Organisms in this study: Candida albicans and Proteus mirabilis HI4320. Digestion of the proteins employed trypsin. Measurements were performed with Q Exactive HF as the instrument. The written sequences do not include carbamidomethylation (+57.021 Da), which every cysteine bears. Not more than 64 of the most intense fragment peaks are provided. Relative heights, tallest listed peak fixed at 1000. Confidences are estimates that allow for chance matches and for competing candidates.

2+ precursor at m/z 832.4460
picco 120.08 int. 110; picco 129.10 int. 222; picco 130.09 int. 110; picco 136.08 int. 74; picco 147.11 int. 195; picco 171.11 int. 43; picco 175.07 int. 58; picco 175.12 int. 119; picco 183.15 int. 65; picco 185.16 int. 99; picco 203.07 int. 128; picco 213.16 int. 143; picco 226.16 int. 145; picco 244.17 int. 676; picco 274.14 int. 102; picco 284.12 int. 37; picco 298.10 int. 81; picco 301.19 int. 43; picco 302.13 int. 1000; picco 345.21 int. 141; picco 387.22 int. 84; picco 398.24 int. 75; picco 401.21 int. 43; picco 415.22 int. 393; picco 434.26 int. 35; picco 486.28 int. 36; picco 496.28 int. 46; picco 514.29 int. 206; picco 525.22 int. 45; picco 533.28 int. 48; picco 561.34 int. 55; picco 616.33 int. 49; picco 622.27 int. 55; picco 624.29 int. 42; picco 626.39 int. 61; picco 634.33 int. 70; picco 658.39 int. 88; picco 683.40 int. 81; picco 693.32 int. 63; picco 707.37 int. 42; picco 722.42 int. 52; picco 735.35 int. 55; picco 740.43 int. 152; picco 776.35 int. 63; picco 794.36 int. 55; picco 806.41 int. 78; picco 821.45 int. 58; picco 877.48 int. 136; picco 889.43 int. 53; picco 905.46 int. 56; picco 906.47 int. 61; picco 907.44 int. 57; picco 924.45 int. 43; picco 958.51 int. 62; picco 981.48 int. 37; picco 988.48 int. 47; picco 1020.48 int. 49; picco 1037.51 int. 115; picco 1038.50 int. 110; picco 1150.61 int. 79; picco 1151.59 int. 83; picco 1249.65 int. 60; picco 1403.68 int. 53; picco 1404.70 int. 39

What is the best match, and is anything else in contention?
SDVIVLCHGGPIATPK
P(correct): 99%
Not ruled out: none

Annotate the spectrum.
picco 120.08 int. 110 ?; picco 129.10 int. 222 y1-H2O; picco 130.09 int. 110 y1-NH3; picco 136.08 int. 74 ?; picco 147.11 int. 195 y1; picco 171.11 int. 43 ?; picco 175.07 int. 58 a2; picco 175.12 int. 119 ?; picco 183.15 int. 65 ?; picco 185.16 int. 99 VI-CO internal; picco 203.07 int. 128 b2; picco 213.16 int. 143 VI internal; picco 226.16 int. 145 y2-H2O; picco 244.17 int. 676 y2; picco 274.14 int. 102 a3; picco 284.12 int. 37 b3-H2O; picco 298.10 int. 81 CH internal; picco 301.19 int. 43 ?; picco 302.13 int. 1000 b3; picco 345.21 int. 141 y3; picco 387.22 int. 84 a4; picco 398.24 int. 75 y4-H2O; picco 401.21 int. 43 ?; picco 415.22 int. 393 b4; picco 434.26 int. 35 ?; picco 486.28 int. 36 ?; picco 496.28 int. 46 b5-H2O; picco 514.29 int. 206 b5; picco 525.22 int. 45 ?; picco 533.28 int. 48 ?; picco 561.34 int. 55 ?; picco 616.33 int. 49 y12-H2O^2+; picco 622.27 int. 55 ?; picco 624.29 int. 42 ?; picco 626.39 int. 61 y6; picco 634.33 int. 70 ?; picco 658.39 int. 88 ?; picco 683.40 int. 81 y7; picco 693.32 int. 63 ?; picco 707.37 int. 42 ?; picco 722.42 int. 52 y8-H2O; picco 735.35 int. 55 ?; picco 740.43 int. 152 y8; picco 776.35 int. 63 ?; picco 794.36 int. 55 ?; picco 806.41 int. 78 ?; picco 821.45 int. 58 ?; picco 877.48 int. 136 y9; picco 889.43 int. 53 ?; picco 905.46 int. 56 ?; picco 906.47 int. 61 ?; picco 907.44 int. 57 ?; picco 924.45 int. 43 b8; picco 958.51 int. 62 ?; picco 981.48 int. 37 b9; picco 988.48 int. 47 ?; picco 1020.48 int. 49 b10-H2O; picco 1037.51 int. 115 y10; picco 1038.50 int. 110 b10; picco 1150.61 int. 79 y11; picco 1151.59 int. 83 ?; picco 1249.65 int. 60 y12; picco 1403.68 int. 53 ?; picco 1404.70 int. 39 ?

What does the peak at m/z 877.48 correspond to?
At m/z 877.48 the ion is y9, which denotes the last 9 residues (HGGPIATPK), charge 1+.